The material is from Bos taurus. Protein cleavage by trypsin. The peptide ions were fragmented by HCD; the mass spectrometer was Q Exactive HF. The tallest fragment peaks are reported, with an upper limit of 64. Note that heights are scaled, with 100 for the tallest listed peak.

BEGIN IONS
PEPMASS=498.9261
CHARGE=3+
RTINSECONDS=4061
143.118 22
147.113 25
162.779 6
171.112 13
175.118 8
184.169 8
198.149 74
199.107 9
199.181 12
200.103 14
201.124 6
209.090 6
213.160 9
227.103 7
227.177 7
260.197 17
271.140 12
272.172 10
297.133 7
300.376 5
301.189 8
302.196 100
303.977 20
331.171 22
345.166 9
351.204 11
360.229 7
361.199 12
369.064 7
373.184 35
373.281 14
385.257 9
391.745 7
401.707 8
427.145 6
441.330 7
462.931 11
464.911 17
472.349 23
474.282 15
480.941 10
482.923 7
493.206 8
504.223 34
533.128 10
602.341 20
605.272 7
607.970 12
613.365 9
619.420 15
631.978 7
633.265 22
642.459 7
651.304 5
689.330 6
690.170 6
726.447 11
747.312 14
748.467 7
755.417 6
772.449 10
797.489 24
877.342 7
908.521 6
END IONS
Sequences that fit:
  RTDMENEFVIIK, 99%
Molecular formula: C65H107N17O21S
Calculated mass: 1493.7548 Da
Mass error: +1.1 ppm
Matched intensity: 25%
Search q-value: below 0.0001
Explained peaks: 147.113 is y1; 260.197 is y2; 360.229 is FVI internal; 373.184 is b3; 373.281 is y3; 472.349 is y4; 504.223 is b4; 605.272 is a5; 619.420 is y5; 633.265 is b5; 747.312 is b6; 748.467 is y6